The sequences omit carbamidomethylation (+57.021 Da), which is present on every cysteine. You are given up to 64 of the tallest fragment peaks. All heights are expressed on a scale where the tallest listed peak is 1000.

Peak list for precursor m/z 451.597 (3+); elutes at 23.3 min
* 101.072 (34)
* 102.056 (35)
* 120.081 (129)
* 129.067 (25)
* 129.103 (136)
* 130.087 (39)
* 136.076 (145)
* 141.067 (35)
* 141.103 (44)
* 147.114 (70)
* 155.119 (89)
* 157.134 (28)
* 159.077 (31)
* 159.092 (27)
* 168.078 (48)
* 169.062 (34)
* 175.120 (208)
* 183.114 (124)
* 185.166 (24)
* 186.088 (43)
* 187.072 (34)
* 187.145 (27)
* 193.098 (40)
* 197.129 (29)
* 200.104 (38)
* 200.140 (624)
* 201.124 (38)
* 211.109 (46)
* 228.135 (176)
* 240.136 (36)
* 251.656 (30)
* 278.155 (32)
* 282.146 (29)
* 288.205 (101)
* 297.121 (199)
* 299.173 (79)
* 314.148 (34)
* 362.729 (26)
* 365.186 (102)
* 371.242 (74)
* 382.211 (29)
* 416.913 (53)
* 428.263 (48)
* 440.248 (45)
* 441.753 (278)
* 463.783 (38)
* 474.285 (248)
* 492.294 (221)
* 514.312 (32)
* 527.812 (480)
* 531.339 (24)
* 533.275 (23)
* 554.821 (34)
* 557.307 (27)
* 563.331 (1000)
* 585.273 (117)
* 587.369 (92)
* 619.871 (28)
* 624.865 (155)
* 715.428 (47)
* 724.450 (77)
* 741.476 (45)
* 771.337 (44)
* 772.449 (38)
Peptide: NLAAGANPISLRR (confident, 99%)
Molecular formula: C57H101N21O17 | Intensity explained: 56% | Bond coverage: 9 of 12 | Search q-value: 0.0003 | Measured neutral mass: 1351.769 Da | Residues whose order the peaks leave open: P8-I9, S10-R12
Assigned peaks:
mz,ion
101.072,AG-CO internal
129.067,AG internal
175.120,y1
183.114,IS-H2O internal
200.104,AAG internal
200.140,a2
201.124,IS internal
211.109,b2-NH3
228.135,b2
282.146,b3-NH3
299.173,b3
362.729,y6-NH3++
371.242,y6++
428.263,y7++
463.783,y8++
492.294,y9++
514.312,y4-NH3
527.812,y10++
531.339,y4
554.821,y11-NH3++
563.331,y11++
619.871,y12++
724.450,y6-NH3
741.476,y6
Looks chimeric with: QGQIWIR [z=2] - b2 186.088, y2 288.205, b3 314.148, y3 474.285, y4 587.369, y5 715.428, y6 772.449

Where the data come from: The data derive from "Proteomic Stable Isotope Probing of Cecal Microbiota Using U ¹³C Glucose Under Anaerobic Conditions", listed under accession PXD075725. Conditions of this sample: organism: mouse cecal microbiota; treatment: 100% U-13C glucose labelling; medium: deoxygenated M9 medium with 0.3 g/L sodium thioglycolate; setting: anaerobic incubation. Proteins were subjected to digestion with trypsin. Fragmentation: HCD; instrument: Orbitrap Fusion Lumos.